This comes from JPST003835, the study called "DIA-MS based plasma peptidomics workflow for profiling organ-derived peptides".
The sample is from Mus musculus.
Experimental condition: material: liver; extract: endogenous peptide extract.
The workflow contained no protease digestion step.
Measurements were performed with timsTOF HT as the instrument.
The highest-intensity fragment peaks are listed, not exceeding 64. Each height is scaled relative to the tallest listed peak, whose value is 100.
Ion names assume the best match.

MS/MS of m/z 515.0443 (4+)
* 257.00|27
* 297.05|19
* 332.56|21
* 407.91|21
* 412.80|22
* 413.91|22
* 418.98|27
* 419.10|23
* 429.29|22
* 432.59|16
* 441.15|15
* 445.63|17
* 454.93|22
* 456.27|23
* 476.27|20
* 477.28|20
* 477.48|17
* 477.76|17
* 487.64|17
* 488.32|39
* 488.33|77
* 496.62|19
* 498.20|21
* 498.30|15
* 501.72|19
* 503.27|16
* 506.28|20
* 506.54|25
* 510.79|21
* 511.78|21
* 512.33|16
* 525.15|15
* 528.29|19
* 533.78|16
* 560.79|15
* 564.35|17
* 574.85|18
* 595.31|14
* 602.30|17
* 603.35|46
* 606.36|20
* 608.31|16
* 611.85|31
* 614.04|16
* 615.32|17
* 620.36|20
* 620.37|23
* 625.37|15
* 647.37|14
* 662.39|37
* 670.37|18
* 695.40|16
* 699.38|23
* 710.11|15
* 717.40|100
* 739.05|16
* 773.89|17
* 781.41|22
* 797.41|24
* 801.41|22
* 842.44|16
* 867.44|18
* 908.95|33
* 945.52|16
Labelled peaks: 488.32 -> y4+ | 603.35 -> y5+ | 717.40 -> y6+ | 512.33 -> b9++ | 620.36 -> b11++ | 413.91 -> b11+++ | 699.38 -> y6-H2O+ | 801.41 -> y7-NH3+ | 608.31 -> y11-NH3++ | 611.85 -> b11-NH3++ | 662.39 -> b12-NH3++ | 510.79 -> parent-NH3++++
Potential peptides:
1. RKIVDGRVVSETNDTRVL (very likely, 90%)
Modifications: none | Calculated monoisotopic mass: 2056.1389 Da | Error: +4.5 ppm | Matched intensity: 27% | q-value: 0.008 | Organism: Mus musculus | Observed mass: 2056.148 Da | Residues the ladder does not order: R1-V9, S10-E11, T15-L18